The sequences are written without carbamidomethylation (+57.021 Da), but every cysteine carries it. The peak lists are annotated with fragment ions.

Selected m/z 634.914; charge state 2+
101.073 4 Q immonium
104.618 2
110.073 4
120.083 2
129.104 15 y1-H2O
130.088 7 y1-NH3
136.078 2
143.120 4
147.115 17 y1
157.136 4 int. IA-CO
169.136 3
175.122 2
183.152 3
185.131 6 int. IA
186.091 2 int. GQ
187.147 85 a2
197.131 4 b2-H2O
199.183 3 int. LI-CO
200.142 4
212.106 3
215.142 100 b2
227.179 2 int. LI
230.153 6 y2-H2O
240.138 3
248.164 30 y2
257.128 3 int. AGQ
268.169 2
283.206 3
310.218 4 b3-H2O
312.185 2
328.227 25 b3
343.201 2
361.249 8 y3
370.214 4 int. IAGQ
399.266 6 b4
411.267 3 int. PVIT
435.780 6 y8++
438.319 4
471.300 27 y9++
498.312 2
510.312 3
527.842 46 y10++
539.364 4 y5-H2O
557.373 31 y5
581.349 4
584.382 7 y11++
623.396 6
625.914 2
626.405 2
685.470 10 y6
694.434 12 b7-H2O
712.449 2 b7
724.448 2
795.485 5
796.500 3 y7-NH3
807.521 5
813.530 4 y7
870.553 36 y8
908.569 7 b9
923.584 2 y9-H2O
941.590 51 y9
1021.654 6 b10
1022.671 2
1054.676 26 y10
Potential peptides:
1. TLIAGQKPVITK (confident, 99%)
Elemental formula: C58H105N15O16
Bonds covered: 10 of 11
Protein's organism: Brochothrix thermosphacta
Measured neutral mass: 1267.813 Da
Peptide ends: one end was not made by the enzyme
Stretches of unproven order: P8-V9

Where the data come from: Experimental condition: material: bacterial cells; medium: meat simulation medium; time: exponential growth phase. The digestion used trypsin. Mass spectrometer: Q Exactive HF-X. Fragmentation method: HCD.